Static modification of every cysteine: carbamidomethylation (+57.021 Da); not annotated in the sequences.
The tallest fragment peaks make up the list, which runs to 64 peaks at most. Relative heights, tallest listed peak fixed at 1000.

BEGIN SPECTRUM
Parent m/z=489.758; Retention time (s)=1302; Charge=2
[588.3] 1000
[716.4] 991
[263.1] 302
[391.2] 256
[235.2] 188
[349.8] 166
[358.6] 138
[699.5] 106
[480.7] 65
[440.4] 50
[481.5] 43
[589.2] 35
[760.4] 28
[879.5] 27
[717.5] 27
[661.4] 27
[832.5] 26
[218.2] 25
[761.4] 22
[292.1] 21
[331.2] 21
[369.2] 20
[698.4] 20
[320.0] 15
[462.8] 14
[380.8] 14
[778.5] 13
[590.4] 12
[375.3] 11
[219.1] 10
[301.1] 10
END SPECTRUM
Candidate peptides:
1) VYQPCLAK: 99%
Modified residues: only the fixed ones | Chemical formula: C44H71N11O12S | Explained intensity: 88% | Backbone bonds with an ion: 6 of 7 | Precursor neutral mass: 977.501 Da | Residues the ladder does not order: P4-C5
Ions assigned:
y5 588.3
y6 716.4
b2 263.1
b3 391.2
a2 235.2
y6++ 358.6
y6-NH3 699.5
parent-H2O++ 480.7
y7++ 440.4
y5 iso1 589.2
y7 879.5
y6 iso1 717.5
b7 832.5
y2 218.2
y3 331.2

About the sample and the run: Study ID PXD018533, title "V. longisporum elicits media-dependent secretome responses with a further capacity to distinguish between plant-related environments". The sample under study is from Verticillium longisporum. Conditions of this sample: strain: Vl43; material: culture supernatant (exoproteome); medium: simulated xylem medium; time: 4 days in test medium after 4 days pre-culture. The digestion used trypsin. The mass spectrometer used was LTQ Orbitrap Velos, with CID as the fragmentation method. Fragments were measured at unit resolution, so match them within 0.5 m/z.